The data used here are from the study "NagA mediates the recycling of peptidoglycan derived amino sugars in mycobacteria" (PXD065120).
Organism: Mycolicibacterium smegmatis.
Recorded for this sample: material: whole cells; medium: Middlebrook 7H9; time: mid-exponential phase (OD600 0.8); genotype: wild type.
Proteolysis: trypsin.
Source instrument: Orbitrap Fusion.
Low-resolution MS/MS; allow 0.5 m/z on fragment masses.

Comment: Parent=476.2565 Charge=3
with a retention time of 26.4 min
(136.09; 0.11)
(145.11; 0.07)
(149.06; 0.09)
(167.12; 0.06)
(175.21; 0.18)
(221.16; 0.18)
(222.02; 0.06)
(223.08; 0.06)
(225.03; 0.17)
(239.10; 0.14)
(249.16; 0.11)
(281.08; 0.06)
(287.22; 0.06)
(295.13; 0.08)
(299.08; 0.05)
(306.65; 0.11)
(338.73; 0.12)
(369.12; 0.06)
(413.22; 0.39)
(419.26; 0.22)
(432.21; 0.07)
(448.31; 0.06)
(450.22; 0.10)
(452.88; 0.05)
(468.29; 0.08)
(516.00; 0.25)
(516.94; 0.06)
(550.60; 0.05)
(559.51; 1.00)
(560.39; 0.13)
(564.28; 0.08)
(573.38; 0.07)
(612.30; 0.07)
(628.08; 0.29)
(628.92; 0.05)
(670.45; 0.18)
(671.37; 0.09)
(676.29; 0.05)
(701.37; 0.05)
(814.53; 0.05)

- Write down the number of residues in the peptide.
  13 amino acid residues.

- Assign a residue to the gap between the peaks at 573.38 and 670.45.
  The difference is 97.07, which corresponds to proline (P), residue mass 97.05.

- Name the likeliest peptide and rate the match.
  ATHSGFRPGVLER
Probability correct: 99%

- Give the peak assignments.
  145.11 -> a2; 175.21 -> y1; 516.00 -> y9^2+; 559.51 -> y10^2+; 573.38 -> y5; 628.08 -> y11^2+; 670.45 -> y6; 671.37 -> y6 M+1